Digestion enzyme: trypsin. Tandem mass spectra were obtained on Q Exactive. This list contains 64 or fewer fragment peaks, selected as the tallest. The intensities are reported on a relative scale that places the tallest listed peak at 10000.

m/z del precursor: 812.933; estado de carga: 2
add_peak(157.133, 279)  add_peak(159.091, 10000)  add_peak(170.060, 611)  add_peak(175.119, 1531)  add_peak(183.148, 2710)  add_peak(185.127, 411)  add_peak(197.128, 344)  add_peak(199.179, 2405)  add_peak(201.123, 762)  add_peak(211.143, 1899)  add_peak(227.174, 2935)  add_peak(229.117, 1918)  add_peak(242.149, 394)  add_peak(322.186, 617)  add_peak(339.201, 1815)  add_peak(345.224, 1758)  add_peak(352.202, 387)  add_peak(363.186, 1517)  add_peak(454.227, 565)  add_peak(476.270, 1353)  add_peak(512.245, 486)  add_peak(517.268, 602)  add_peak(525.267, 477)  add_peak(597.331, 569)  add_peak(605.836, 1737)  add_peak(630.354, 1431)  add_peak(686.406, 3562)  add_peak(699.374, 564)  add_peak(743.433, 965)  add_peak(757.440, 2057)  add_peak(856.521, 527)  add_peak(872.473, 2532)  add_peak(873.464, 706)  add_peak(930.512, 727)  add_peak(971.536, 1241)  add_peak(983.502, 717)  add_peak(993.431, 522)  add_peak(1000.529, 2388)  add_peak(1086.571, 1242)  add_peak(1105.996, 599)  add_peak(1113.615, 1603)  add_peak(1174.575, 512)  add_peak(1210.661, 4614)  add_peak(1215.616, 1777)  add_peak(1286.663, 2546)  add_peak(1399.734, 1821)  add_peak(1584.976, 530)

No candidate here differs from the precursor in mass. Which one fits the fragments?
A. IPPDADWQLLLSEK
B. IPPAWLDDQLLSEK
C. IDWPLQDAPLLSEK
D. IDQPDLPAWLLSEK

C fits best. b and y ions matched to peaks: 3 for A, 3 for B, 11 for C and 4 for D.

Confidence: 0.99
Explained peaks:
  159.091 W immonium
  1210.661 y11
  686.406 y6
  227.174 int LL
  183.148 int PL-CO
  872.473 y8
  199.179 int LL-CO
  1000.529 y9
  757.440 y7
  229.117 b2
  211.143 int PL
  339.201 int PLQ
  605.836 y11^2
  1113.615 y10
  363.186 y3
  476.270 y4
  201.123 a2
  983.502 y9-NH3
  454.227 int PLQD
  512.245 b4
  525.267 int PLQDA
  242.149 int LQ